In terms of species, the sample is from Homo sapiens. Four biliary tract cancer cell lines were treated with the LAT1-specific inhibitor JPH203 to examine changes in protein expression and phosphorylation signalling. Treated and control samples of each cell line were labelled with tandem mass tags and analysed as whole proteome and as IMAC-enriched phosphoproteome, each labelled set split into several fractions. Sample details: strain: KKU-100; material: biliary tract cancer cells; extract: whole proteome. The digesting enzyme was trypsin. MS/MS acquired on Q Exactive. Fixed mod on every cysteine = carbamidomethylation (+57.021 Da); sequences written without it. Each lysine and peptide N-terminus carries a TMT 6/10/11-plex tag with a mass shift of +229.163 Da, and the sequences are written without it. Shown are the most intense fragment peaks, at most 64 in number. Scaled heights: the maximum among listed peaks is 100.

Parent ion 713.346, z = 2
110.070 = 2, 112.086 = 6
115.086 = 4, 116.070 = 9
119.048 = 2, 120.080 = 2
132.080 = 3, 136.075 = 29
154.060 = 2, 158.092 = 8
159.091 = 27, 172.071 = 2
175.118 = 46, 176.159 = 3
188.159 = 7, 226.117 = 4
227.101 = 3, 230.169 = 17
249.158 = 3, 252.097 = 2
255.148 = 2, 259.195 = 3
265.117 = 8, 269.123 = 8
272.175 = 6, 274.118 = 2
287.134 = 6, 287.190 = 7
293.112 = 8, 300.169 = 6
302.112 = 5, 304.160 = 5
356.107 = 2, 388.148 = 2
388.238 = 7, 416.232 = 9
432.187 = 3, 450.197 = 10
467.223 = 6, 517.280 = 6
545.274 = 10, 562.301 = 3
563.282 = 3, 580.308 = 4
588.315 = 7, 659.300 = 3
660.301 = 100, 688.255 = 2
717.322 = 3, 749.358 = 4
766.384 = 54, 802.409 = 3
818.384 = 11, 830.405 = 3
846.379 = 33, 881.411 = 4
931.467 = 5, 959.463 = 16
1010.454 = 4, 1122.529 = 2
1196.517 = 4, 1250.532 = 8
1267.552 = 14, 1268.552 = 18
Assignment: GEEDWLYER
Posterior probability: 99%
Modifications: only the fixed ones; Chemical formula: C61[13C]4H93N14[15N]O21; Cleavages seen: 8 of 8; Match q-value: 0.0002; Protein match: Pyridoxine-5'-phosphate oxidase (PNPO, Q9NVS9); Position in protein: 250-258; Measured neutral mass: 1424.677 Da
Peaks accounted for: 175.12 (y1); 304.16 (y2); 467.22 (y3); 580.31 (y4); 766.38 (y5); 881.41 (y6); 1010.45 (y7); 287.19 (b1); 416.23 (b2); 545.27 (b3); 660.30 (b4); 846.38 (b5); 959.46 (b6); 1122.53 (b7); 158.09 (y1-NH3); 287.13 (y2-NH3); 450.20 (y3-NH3); 562.30 (y4-H2O); 563.28 (y4-NH3); 749.36 (y5-NH3); 259.20 (a1); 388.24 (a2); 517.28 (a3); 818.38 (a5); 931.47 (a6); 265.12 (YE-CO internal); 272.18 (WL-CO internal); 274.12 (DW-CO internal); 293.11 (YE internal); 300.17 (WL internal); 302.11 (DW internal); 112.09 (imm(R-NH3)); 136.08 (imm(Y)); 159.09 (imm(W)); 230.17 (cleaved tag)